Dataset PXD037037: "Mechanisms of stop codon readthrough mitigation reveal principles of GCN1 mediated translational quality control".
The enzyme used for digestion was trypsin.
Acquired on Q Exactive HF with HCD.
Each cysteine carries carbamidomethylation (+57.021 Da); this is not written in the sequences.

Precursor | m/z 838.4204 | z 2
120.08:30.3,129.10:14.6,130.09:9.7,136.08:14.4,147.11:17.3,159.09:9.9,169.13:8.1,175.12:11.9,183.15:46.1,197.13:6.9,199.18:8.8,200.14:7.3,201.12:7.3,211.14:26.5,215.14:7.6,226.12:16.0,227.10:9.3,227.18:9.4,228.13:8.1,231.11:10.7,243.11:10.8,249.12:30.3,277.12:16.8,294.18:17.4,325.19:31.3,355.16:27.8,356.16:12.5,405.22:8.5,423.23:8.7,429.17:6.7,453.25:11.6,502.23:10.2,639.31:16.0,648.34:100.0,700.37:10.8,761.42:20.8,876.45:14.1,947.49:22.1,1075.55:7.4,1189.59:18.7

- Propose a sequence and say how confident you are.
  EFPLNQADIPQEFK (confidence 0.99)

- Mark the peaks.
  - imm F, 120.08
- y1-18, 129.10
- y1-17, 130.09
- y1, 147.11
- int. PL-28, 183.15
- int. LN-28, 200.14
- int. PL, 211.14
- int. PQ, 226.12
- int. LN, 228.13
- int. NQ, 243.11
- a2, 249.12
- b2, 277.12
- y2, 294.18
- int. PLN, 325.19
- int. PQE, 355.16
- b3-18, 356.16
- y3-18, 405.22
- y3, 423.23
- int. NQAD, 429.17
- int. PLNQ, 453.25
- int. PQEF, 502.23
- int. PLNQAD, 639.31
- y5, 648.34
- y12^2+, 700.37
- y6, 761.42
- y7, 876.45
- y8, 947.49
- y9, 1075.55
- y10, 1189.59

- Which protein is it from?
  Translation initiation factor eIF2B subunit alpha (ZK1098.4, P34604, Caenorhabditis elegans), residues 242 to 255.

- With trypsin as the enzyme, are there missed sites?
  Missed cleavages: none.

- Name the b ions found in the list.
  b2.

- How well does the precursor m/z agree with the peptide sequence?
  The calculated m/z equals 838.4199; accordingly, the error equals +0.5 ppm.